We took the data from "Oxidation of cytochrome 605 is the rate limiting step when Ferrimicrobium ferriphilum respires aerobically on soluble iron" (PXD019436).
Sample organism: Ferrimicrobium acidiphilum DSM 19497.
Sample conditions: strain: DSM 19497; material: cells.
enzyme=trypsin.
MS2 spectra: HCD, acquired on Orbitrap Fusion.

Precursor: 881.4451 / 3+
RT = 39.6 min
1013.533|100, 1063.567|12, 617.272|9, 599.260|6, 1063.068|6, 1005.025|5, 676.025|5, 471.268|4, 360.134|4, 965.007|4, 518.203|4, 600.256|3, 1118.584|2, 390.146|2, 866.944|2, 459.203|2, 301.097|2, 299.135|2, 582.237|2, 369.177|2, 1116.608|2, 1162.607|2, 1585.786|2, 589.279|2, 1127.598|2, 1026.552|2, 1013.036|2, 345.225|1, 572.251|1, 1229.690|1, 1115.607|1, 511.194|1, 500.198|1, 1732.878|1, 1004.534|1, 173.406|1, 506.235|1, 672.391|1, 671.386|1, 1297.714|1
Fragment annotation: [(345.23, "y3 +LGR"), (1026.55, "y9"), (1297.71, "y12 +GTL"), (1732.88, "y16"), (866.94, "y16^2"), (965.01, "y18^2 +PV"), (1013.53, "y19^2 +P"), (1063.07, "y20^2 +V"), (1162.61, "y22^2 +AQ"), (390.15, "b4"), (518.20, "b5 +Q"), (617.27, "b6 +V"), (1004.53, "y19-H2O^2"), (1005.03, "y19-NH3^2"), (1118.58, "y21-NH3^2"), (301.10, "b3-H2O"), (500.20, "b5-H2O"), (599.26, "b6-H2O"), (589.28, "a6"), (360.13, "C[Carbamidomethyl]AQ internal"), (459.20, "C[Carbamidomethyl]AQV internal"), (1063.57, "y20^2+i")]
First choice: GTC[Carbamidomethyl]AQVPPVFSNSGTLC[Carbamidomethyl]THALVLGR [probable, 90%]
Modifications: carbamidomethylation on C3 and carbamidomethylation on C17
Error: +1.1 ppm
Residues the ladder does not order: G1-C3, P8-V9, F10-S13, G14-L16, C17-V22, L23-R25